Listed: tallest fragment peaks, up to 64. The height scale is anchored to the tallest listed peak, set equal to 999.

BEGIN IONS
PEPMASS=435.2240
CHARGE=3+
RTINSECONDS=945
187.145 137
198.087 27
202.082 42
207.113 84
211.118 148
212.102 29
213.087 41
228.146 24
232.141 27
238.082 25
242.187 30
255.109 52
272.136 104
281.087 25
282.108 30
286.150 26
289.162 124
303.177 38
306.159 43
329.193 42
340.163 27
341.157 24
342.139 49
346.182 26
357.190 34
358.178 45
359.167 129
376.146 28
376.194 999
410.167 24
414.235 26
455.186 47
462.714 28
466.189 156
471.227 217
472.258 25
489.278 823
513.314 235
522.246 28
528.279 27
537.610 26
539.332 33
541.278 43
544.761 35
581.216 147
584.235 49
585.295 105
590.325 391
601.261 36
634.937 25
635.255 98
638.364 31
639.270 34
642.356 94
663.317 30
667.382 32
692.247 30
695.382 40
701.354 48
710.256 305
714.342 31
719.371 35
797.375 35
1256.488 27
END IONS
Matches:
#1 IKGDGNETLSNR - secure, 99%
Molecular formula: C52H90N18O21 | Mass error: -2.0 ppm | Matched intensity: 50% | Measured neutral mass: 1302.650 Da
Peaks accounted for: y3 (376.194) | y4 (489.278) | y5 (590.325) | y3-NH3 (359.167) | y2 (289.162) | b6 (585.295) | y2-NH3 (272.136) | y6-H2O (701.354) | int SN (202.082) | y6 (719.371) | b8-H2O (797.375) | b7 (714.342) | b2 (242.187) | b4 (414.235)

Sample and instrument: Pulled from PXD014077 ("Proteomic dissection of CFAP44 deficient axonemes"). The sample material stems from Leishmania mexicana MHOM/GT/2001/U1103. Sample details: strain: MHOM/GT/2001/U1103 Cas9 T7; material: flagellar skeletons (axonemes) of promastigotes; genotype: parental (Cas9 T7); extract: detergent- and salt-insoluble flagellar skeleton fraction. Protease used: trypsin. Precursors were fragmented using HCD; instrument: Q Exactive.